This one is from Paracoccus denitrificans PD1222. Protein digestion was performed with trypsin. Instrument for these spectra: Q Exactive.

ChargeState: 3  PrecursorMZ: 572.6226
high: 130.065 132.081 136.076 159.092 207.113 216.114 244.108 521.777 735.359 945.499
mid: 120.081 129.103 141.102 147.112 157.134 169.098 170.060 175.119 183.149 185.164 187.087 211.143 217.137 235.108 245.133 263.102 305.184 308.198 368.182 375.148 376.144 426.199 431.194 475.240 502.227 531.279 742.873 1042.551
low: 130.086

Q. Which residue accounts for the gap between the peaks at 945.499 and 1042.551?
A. The spacing of 97.052 matches proline (P), whose residue mass is 97.053.

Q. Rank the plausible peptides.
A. GWMLWPPIPYHYR
Chance of being right: 0.99

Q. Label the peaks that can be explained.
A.
Y immonium	136.076
W immonium	159.092
y1	175.119
int(PI-CO)	183.149
int(PI)	211.143
a2	216.114
int(ML-CO)	217.137
b2	244.108
int(ML)	245.133
int(PPI)	308.198
y5++	368.182
b3	375.148
y3	475.240
y8++	521.777
y5	735.359
y7	945.499
y8	1042.551

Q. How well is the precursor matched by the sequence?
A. Calculated m/z: 572.6220; error: +1.0 ppm.